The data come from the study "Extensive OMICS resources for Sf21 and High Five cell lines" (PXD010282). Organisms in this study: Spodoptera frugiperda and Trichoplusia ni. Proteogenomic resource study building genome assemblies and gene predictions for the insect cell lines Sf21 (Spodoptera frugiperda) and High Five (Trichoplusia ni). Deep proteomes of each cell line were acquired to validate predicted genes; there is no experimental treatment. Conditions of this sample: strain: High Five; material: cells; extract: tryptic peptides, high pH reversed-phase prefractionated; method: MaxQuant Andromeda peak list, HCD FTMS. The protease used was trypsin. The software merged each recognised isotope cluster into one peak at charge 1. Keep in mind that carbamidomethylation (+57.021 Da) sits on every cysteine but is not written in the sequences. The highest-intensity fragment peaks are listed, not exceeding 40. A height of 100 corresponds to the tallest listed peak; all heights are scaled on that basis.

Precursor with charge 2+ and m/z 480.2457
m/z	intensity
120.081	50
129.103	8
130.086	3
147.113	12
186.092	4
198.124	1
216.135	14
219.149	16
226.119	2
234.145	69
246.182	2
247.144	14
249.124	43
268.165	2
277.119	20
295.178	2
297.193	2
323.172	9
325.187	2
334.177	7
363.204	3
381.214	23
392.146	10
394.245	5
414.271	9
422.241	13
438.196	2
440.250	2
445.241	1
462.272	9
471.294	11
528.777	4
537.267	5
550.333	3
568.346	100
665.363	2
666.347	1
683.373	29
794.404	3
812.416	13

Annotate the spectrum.
568.346 = y(6), 120.081 = imm(F), 249.124 = a(2), 683.373 = y(7), 277.119 = b(2), 812.416 = y(8), 422.241 = PGPAV internal, 147.113 = y(1), 471.294 = y(5), 392.146 = b(3), 323.172 = PGPA internal, 414.271 = y(4), 129.103 = y(1)-H2O, 794.404 = y(8)-H2O, 130.086 = y(1)-NH3, 665.363 = y(7)-H2O, 246.182 = y(2), 226.119 = GPA internal, 268.165 = PAV internal, 325.187 = GPAV internal, 666.347 = y(7)-NH3

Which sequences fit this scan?
FEDPGPAVK
Confidence: very high

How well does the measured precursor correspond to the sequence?
+0.9 ppm, based on a calculated m/z of 480.2453.